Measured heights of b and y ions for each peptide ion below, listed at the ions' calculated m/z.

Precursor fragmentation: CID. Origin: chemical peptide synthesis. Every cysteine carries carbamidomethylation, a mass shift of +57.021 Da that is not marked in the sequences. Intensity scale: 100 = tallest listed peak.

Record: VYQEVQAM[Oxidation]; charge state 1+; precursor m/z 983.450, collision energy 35
    365.1489(16) <y(3)>
    391.1976(6) <b(3)>
    464.2173(11) <y(4)>
    520.2402(24) <b(4)>
    593.2599(6) <y(5)>
    619.3086(45) <b(5)>
    721.3185(14) <y(6)>
    747.3672(47) <b(6)>
    818.4043(100) <b(7)>
    884.3818(2) <y(7)>

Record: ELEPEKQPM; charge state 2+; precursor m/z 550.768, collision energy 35
    243.1339(7) <b(2)>
    247.1111(75) <y(2)>
    365.1836(69) <y(6)++>
    372.1765(22) <b(3)>
    375.1697(7) <y(3)>
    427.7163(2) <b(7)++>
    429.7049(6) <y(7)++>
    476.2427(7) <b(8)++>
    486.2469(3) <y(8)++>
    503.2646(12) <y(4)>
    598.2719(2) <b(5)>
    632.3073(4) <y(5)>
    726.3668(6) <b(6)>
    729.3600(100) <y(6)>
    854.4254(53) <b(7)>
    858.4026(12) <y(7)>

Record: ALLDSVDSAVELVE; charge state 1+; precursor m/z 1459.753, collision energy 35
    599.3399(3) <b(6)>
    714.3668(5) <b(7)>
    746.3931(2) <y(7)>
    801.3989(4) <b(8)>
    861.4200(1) <y(8)>
    872.4360(6) <b(9)>
    971.5044(19) <b(10)>
    1047.5204(3) <y(10)>
    1100.5470(31) <b(11)>
    1213.6311(52) <b(12)>
    1312.6995(100) <b(13)>
    1388.7156(1) <y(13)>

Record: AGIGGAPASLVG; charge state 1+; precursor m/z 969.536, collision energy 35
    427.2299(2) <b(6)>
    524.2827(2) <b(7)>
    543.3137(53) <y(6)>
    595.3198(7) <b(8)>
    614.3508(3) <y(7)>
    682.3519(11) <b(9)>
    728.3937(7) <y(9)>
    795.4359(46) <b(10)>
    841.4778(4) <y(10)>
    894.5043(100) <b(11)>
    898.4993(1) <y(11)>

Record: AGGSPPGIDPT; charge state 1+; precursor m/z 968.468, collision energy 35
    524.2463(2) <b(7)>
    599.3035(5) <y(6)>
    637.3304(36) <b(8)>
    696.3563(100) <y(7)>
    752.3574(64) <b(9)>
    783.3883(4) <y(8)>
    840.4098(4) <y(9)>
    849.4101(6) <b(10)>